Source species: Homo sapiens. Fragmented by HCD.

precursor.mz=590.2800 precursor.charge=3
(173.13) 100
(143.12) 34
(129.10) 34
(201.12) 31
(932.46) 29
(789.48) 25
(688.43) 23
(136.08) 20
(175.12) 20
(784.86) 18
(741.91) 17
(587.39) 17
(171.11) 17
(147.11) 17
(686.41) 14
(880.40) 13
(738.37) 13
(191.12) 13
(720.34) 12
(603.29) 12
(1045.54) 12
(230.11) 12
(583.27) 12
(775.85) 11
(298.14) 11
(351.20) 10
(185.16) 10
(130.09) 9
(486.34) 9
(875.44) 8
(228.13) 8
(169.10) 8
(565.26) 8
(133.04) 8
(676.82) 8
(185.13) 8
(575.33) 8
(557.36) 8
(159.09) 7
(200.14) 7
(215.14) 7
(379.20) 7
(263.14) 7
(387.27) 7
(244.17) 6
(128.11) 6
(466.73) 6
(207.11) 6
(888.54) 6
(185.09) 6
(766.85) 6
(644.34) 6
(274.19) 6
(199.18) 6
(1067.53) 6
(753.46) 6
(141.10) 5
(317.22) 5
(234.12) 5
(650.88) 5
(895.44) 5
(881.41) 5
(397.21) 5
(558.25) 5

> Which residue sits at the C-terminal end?
The residue is arginine (R).

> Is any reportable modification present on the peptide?
Yes. Present: carbamidomethylation on C6.

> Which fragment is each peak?
175.12: y(1), 738.37: y(6), 875.44: y(7), 932.46: y(8), 466.73: y(8)++, 1045.54: y(9), 603.29: y(10)++, 676.82: y(11)++, 720.34: y(12)++, 784.86: y(13)++, 201.12: b(2), 775.85: y(13)-H2O++, 173.13: a(2), 133.04: imm. C(cam)

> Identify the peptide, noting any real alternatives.
SIESFC[+57.0215]LGHTEFVSR (99%)
Apparently also in the isolation window: EPAVGEPAEVTTTVLVR (3+), giving 274.19: y(2), 298.14: b(3), 387.27: y(3), 397.21: b(4), 486.34: y(4), 583.27: b(6), 587.39: y(5), 688.43: y(6), 789.48: y(7), 880.40: b(9)